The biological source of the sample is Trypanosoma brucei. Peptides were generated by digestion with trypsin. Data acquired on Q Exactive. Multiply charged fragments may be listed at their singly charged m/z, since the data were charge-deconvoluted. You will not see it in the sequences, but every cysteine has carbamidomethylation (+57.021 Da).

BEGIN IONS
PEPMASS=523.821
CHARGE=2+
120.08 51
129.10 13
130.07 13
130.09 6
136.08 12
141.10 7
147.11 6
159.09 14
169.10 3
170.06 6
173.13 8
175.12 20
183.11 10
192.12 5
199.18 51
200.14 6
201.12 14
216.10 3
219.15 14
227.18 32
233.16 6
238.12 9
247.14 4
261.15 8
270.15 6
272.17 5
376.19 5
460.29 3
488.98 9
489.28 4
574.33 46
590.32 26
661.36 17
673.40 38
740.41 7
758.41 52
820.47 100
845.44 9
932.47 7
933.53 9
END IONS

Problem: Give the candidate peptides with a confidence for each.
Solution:
1. LLFVNTALR: 99%

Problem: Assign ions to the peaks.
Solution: y7 at 820.47, Imm-F at 120.08, a2 at 199.18, y5 at 574.33, y6 at 673.40, b2 at 227.18, y1 at 175.12, int. FV-28 at 219.15, int. FV at 247.14, y4 at 460.29, int. NT at 216.10

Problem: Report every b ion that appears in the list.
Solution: b2.

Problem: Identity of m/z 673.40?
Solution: That's y6 at m/z 673.40, in other words the last 6 residues (VNTALR), charge 1+.

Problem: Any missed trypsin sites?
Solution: No.